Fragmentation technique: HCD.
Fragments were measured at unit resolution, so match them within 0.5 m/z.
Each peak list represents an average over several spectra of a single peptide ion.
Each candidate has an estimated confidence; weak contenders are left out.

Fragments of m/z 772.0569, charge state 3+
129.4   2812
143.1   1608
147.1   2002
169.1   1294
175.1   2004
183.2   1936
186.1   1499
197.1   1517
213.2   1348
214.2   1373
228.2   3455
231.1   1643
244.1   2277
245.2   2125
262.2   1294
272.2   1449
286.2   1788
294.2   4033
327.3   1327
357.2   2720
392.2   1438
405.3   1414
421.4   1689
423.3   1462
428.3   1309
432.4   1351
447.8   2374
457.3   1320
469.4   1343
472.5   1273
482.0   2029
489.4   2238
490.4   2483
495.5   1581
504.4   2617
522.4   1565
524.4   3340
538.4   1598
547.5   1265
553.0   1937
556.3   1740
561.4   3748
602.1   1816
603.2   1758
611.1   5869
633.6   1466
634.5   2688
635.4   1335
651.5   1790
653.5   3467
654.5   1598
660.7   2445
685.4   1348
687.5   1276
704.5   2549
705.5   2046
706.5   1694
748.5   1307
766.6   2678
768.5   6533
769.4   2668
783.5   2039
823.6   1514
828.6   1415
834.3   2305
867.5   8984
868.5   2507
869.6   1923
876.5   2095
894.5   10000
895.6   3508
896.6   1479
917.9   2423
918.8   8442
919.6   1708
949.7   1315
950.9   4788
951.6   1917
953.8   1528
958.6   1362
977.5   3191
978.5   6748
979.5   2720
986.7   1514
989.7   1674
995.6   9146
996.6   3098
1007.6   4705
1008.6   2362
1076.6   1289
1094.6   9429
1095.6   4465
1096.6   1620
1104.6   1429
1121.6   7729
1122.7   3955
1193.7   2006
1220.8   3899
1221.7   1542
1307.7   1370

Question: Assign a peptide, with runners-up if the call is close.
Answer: GLLHTEDQLNVVQVDETEFK
Probability correct: 0.99

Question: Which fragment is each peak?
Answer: b(8) (894.5), y(9) (1094.6), y(8) (995.6), y(7) (867.5), b(10) (1121.6), y(8)-NH3 (978.5), y(6) (768.5), b(11)++ (611.1), b(9) (1007.6), y(9) isotope (1095.6), y(2) (294.2), b(10) isotope (1122.7), b(11) (1220.8), b(10)++ (561.4), b(8) isotope (895.6), y(5) (653.5), y(4) (524.4), y(8)-H2O (977.5), y(8) isotope (996.6), y(8)-NH3 isotope (979.5), y(6) isotope (769.4), b(5)-H2O or b(9)++ (504.4), y(7) isotope (868.5), b(12)++ (660.7), b(8)++ (447.8), b(9) isotope (1008.6), b(8)-H2O (876.5), y(10) (1193.7), y(1) (147.1), b(11)-H2O++ (602.1), b(6) or b(12)-H2O++ (651.5), b(4) (421.4), b(5) (522.4), b(11) isotope (1221.7), y(3) (423.3), y(3)-H2O (405.3), y(11) (1307.7), b(7)-H2O (748.5), y(9)-H2O (1076.6)

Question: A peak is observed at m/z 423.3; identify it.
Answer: m/z 423.3 is assigned as y(3), that is, the last 3 residues (EFK), charge 1+.

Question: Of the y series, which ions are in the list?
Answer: y1, y2, y3, y4, y5, y6, y7, y8, y9, y10 and y11.

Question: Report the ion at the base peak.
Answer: At m/z 894.5 the ion is b(8), which denotes the first 8 residues (GLLHTEDQ), charge 1+.